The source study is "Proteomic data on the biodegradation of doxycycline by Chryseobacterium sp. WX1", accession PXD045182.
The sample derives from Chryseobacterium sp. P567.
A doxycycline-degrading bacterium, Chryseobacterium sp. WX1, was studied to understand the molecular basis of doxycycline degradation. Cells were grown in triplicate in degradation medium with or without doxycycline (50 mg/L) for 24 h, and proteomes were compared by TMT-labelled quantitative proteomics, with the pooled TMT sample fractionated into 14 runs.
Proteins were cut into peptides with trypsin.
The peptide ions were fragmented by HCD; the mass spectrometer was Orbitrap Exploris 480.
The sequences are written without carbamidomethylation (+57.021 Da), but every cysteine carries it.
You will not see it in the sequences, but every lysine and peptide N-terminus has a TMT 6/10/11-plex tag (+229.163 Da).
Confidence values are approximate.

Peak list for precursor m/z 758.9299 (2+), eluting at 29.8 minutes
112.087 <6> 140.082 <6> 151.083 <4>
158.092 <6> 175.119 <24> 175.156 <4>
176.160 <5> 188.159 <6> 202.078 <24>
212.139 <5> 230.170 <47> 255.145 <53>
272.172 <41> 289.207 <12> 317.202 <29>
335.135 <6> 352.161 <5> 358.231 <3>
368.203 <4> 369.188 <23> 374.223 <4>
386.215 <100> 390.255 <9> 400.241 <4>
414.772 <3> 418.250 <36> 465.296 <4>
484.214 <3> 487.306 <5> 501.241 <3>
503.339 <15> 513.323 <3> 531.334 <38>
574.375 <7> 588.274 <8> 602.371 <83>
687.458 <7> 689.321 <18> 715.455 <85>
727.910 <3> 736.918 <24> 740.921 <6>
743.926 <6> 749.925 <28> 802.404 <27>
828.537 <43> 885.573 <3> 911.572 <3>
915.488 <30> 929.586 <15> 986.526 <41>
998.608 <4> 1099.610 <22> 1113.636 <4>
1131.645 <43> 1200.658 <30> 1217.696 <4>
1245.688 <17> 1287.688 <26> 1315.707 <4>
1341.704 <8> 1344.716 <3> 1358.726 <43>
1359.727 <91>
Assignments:
* 175.119 = y1
* 272.172 = y2
* 386.215 = y3
* 501.241 = y4
* 588.274 = y5
* 689.321 = y6
* 802.404 = y7
* 915.488 = y8
* 986.526 = y9
* 1099.610 = y10
* 1200.658 = y11
* 317.202 = b1
* 418.250 = b2
* 531.334 = b3
* 602.371 = b4
* 715.455 = b5
* 828.537 = b6
* 929.586 = b7
* 1131.645 = b9
* 1245.688 = b10
* 158.092 = y1-NH3
* 255.145 = y2-NH3
* 368.203 = y3-H2O
* 369.188 = y3-NH3
* 484.214 = y4-NH3
* 400.241 = b2-H2O
* 513.323 = b3-H2O
* 911.572 = b7-H2O
* 998.608 = b8-H2O
* 1113.636 = b9-H2O
* 289.207 = a1
* 390.255 = a2
* 503.339 = a3
* 574.375 = a4
* 687.458 = a5
* 1217.696 = a10
* 749.925 = p-H2O 2+
* 112.087 = Imm-R-NH3
* 230.170 = intact tag
Possible sequences:
1) STLAIITSDNPR (0.99)
PTMs: only the fixed ones; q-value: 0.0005; Stretches of unproven order: none